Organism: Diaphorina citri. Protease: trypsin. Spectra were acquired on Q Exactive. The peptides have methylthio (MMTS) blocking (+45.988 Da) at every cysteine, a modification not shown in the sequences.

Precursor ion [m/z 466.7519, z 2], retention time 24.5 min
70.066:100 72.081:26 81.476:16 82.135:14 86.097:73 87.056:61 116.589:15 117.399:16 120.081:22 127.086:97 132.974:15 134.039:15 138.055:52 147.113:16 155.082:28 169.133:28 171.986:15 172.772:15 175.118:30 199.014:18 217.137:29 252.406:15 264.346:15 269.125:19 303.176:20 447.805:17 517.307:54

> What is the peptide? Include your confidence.
GPNFTIQR (prob. 99%)

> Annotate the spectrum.
m/z 70.07: P immonium
m/z 86.10: L/I immonium
m/z 87.06: N immonium
m/z 120.08: F immonium
m/z 127.09: a2
m/z 155.08: b2
m/z 175.12: y1
m/z 269.13: b3
m/z 303.18: y2
m/z 517.31: y4

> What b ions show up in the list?
b2 and b3.

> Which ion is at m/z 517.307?
That's y4 at m/z 517.307, in other words the last 4 residues (TIQR), charge 1+.

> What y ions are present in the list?
y1, y2 and y4.

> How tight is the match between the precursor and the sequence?
Theory gives m/z 466.7511; the error is then +1.8 ppm.